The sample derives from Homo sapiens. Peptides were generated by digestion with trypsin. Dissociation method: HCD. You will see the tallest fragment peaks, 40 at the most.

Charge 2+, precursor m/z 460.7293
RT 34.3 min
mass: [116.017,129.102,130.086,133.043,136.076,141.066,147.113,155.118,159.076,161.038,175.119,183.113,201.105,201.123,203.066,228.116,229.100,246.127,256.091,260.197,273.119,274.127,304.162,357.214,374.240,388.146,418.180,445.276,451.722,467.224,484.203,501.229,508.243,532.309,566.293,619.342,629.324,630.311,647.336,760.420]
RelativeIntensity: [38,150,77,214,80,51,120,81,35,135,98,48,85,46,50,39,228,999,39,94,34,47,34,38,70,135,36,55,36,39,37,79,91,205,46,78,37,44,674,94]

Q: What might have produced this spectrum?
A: C(cam)IDSANLK [high]

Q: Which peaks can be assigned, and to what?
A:
129.102  y1-H2O
130.086  y1-NH3
133.043  a1
141.066  int(SA-H2O)
147.113  y1
159.076  int(SA)
203.066  int(DS)
246.127  a2
260.197  y2
273.119  int(SAN)
357.214  y3-NH3
374.240  y3
388.146  int(DSAN)
445.276  y4
451.722  precursor-H2O^2
532.309  y5
629.324  y6-H2O
630.311  y6-NH3
647.336  y6
760.420  y7

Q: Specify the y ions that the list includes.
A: y1, y2, y3, y4, y5, y6 and y7.

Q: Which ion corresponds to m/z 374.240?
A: What appears at m/z 374.240 is y3, namely the last 3 residues (NLK), charge 1+.

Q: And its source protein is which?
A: Leucine-rich repeat and coiled-coil domain-containing protein 1 (LRRCC1, Q9C099), residues 985 to 992.